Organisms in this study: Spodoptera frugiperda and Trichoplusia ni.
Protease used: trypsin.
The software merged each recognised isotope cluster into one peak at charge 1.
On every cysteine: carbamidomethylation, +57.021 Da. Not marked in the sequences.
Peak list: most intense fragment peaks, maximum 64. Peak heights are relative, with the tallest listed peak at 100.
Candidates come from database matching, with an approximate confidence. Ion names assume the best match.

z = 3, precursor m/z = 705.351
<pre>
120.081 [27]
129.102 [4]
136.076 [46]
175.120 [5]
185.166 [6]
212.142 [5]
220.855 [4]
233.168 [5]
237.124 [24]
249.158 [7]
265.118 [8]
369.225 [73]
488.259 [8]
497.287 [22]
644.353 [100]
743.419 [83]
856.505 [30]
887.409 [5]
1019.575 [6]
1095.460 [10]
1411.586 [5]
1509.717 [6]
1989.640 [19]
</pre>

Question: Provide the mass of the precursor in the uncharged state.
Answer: 2113.031 Da = 3 × (m/z − 1.00728).

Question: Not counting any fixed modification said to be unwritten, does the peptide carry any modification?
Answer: No, none.

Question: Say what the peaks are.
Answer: 644.35 [y5], 743.42 [y6], 369.23 [y3], 136.08 [Imm-Y], 856.51 [y7], 120.08 [Imm-F], 237.12 [a2], 497.29 [y4], 265.12 [b2], 1019.58 [y8], 1509.72 [y13], 175.12 [y1]

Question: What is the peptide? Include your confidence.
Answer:
1. TYAGLVGCSGEYLVFQPPR - 0.99

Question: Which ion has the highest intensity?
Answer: m/z 644.353 is assigned as y5, that is, the last 5 residues (FQPPR), charge 1+.

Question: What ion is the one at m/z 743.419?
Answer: For m/z 743.419, the assignment is y6: the last 6 residues (VFQPPR), charge 1+.